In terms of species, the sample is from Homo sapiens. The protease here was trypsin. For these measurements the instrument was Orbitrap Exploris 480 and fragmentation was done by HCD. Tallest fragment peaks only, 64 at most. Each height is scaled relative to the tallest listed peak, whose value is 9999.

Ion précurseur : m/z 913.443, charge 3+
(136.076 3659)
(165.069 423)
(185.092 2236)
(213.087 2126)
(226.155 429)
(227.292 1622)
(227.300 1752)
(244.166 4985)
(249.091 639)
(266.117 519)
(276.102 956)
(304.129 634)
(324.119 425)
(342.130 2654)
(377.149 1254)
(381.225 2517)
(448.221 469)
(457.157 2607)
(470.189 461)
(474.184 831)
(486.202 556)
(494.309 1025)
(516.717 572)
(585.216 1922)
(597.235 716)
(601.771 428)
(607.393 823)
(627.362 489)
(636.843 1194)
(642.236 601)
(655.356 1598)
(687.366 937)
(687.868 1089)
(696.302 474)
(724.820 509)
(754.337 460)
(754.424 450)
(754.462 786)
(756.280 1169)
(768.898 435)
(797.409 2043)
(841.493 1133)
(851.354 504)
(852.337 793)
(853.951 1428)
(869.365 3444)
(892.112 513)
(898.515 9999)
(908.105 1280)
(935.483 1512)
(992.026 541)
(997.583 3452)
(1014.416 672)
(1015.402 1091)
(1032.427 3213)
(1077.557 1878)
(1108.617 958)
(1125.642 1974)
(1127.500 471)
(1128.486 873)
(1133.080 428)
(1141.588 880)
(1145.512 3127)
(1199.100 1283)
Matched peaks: y2 = 244.166; y3 = 381.225; y4 = 494.309; y5 = 607.393; y6 = 754.462; y7 = 841.493; y8 = 898.515; y9 = 997.583; y10 = 1125.642; y11^2+ = 636.843; y12^2+ = 687.366; y13^2+ = 768.898; y14^2+ = 797.409; y15^2+ = 853.951; y16^2+ = 935.483; y17^2+ = 992.026; y19^2+ = 1077.557; y20^2+ = 1141.588; y21^2+ = 1199.100; b2 = 213.087; b3 = 342.130; b4 = 457.157; b5 = 585.216; b6 = 642.236; b7 = 756.280; b8 = 869.365; b9 = 1032.427; b10 = 1145.512; y2-18 = 226.155; y10-17 = 1108.617; y20-17^2+ = 1133.080; b3-18 = 324.119; b8-18 = 851.354; b8-17 = 852.337; b9-18 = 1014.416; b9-17 = 1015.402; b10-18 = 1127.500; b10-17 = 1128.486; a2 = 185.092; prec-64^3+ = 892.112; internal TM[Oxidation] = 249.091; internal M[Oxidation]Q = 276.102; internal TM[Oxidation]Q = 377.149; internal GNLY = 448.221; internal PEDQ = 470.189; imm. Y = 136.076; y12^2+ 13C = 687.868
Rank 1: DPEDQGNLYIGYTM[Oxidation]QVGSFILHPK
Match confidence: 0.95
Monoisotopic mass: 2737.3058 Da | Cleavages seen: 21 of 23 | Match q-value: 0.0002 | Protein: Integrin alpha-3 (ITGA3, P26006) | Residues: 241-264 | Taxon: Homo sapiens | Residues the ladder does not order: D1-P2, P23-K24